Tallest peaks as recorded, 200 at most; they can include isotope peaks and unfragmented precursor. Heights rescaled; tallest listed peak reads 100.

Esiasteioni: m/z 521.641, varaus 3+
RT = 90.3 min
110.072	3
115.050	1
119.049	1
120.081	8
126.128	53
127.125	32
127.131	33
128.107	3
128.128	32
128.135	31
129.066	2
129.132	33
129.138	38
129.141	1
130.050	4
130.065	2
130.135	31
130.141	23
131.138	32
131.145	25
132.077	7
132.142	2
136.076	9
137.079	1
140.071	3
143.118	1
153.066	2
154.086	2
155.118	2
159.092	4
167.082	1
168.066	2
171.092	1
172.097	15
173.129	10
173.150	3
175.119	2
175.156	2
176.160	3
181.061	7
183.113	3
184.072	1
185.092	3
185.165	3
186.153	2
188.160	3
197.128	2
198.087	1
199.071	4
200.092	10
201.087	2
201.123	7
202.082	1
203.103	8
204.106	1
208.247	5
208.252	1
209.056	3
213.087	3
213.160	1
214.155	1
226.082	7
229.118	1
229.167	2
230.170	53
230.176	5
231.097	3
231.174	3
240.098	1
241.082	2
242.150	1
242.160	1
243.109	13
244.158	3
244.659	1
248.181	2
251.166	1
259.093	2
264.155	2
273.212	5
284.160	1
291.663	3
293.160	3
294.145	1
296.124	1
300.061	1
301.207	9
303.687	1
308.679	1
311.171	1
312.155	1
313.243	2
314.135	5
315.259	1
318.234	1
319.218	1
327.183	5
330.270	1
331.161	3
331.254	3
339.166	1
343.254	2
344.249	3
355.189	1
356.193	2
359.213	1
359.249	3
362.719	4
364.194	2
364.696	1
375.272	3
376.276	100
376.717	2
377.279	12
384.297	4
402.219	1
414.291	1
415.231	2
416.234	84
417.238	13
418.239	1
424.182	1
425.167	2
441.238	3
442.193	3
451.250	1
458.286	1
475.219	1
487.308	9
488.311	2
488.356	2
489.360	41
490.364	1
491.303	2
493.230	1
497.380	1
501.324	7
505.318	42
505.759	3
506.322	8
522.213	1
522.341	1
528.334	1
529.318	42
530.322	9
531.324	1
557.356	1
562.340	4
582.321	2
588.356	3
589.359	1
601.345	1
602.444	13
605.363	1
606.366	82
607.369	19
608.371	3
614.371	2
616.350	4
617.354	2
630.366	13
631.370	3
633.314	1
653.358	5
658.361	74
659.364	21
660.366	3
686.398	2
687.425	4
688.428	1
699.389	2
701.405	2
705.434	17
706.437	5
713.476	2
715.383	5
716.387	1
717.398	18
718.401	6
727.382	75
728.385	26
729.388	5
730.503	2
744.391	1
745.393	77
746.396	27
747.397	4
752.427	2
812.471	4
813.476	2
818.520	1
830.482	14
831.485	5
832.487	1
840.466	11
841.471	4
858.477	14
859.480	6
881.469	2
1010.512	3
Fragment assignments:
376.28: y1
505.32: y2
606.37: y3
303.69: y3 2+
705.43: y4
818.52: y5
301.21: b1
416.23: b2
529.32: b3
658.36: b4
745.39: b5
858.48: b6
359.25: y1-NH3
487.31: y2-H2O
244.16: y2-H2O 2+
588.36: y3-H2O
687.43: y4-H2O
727.38: b5-H2O
840.47: b6-H2O
273.21: a1
501.32: a3
630.37: a4
717.40: a5
830.48: a6
173.13: SL-CO internal
183.11: SL-H2O internal
185.17: LV-CO internal
201.12: SL internal
203.10: TE-CO internal
213.09: TE-H2O internal
213.16: LV internal
229.12: DI internal
231.10: TE internal
230.17: tag ion
126.13: reporter
127.13: reporter
127.13: reporter
128.13: reporter
128.14: reporter
129.13: reporter
129.14: reporter
129.14: reporter
130.14: reporter
130.14: reporter
131.14: reporter
131.15: reporter
132.14: reporter iso1
204.11: TE-CO internal iso1
231.17: tag ion iso1
244.66: y2-H2O 2+ iso1
377.28: y1 iso1
417.24: b2 iso1
418.24: b2 iso2
488.31: y2-H2O iso1
506.32: y2 iso1
530.32: b3 iso1
531.32: b3 iso2
589.36: y3-H2O iso1
607.37: y3 iso1
608.37: y3 iso2
631.37: a4 iso1
659.36: b4 iso1
660.37: b4 iso2
688.43: y4-H2O iso1
706.44: y4 iso1
718.40: a5 iso1
728.39: b5-H2O iso1
729.39: b5-H2O iso2
746.40: b5 iso1
747.40: b5 iso2
831.49: a6 iso1
832.49: a6 iso2
841.47: b6-H2O iso1
859.48: b6 iso1
Sequences that fit:
* (+229.16)-ADIESLVTEK(+229.16) 99%
Modified residues: a TMT 6/10/11-plex tag on the N-terminus and a TMT 6/10/11-plex tag on K10; Chemical formula: C63[13C]8H121N13[15N]2O23; Calculated mass: 1561.8969 Da; Share of listed intensity explained: 79%; Species: Homo sapiens; Residues whose order the peaks leave open: none

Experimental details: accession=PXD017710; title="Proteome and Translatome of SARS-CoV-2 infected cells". The specimen is from Homo sapiens. Sample details: run type: fraction series; material: cells; fraction: 3. Proteins were proteolysed with trypsin. Acquisition: HCD on Q Exactive HF.